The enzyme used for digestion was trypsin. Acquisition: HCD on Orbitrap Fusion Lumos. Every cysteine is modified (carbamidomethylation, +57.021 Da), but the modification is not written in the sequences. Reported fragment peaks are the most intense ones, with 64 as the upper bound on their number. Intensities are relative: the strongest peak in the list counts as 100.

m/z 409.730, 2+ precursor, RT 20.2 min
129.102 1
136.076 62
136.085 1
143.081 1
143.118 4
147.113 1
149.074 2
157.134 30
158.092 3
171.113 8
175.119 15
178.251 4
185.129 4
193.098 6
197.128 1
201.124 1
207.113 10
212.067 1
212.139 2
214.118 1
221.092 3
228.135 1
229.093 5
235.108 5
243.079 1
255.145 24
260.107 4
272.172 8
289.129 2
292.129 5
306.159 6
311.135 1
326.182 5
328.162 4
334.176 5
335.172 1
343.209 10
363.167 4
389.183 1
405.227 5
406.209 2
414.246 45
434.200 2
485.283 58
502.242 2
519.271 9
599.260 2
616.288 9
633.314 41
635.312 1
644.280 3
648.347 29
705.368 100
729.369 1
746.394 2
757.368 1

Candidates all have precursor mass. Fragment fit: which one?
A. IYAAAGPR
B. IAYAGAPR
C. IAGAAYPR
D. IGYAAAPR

D = IGYAAAPR. Per candidate, the matched b and y ions number 3 for A, 5 for B, 4 for C and 9 for D.

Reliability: 0.99
Marked peaks: y1 (175.119) | y2 (272.172) | y3 (343.209) | y4 (414.246) | y5 (485.283) | y6 (648.347) | y7 (705.368) | b2 (171.113) | b3 (334.176) | y1-NH3 (158.092) | y2-NH3 (255.145) | y3-NH3 (326.182) | a2 (143.118) | int. AA (143.081) | int. GY-CO (193.098) | int. YA-CO (207.113) | int. AAA (214.118) | int. GY (221.092) | int. YA (235.108) | int. GYA (292.129) | int. GYAA (363.167) | imm Y (136.076)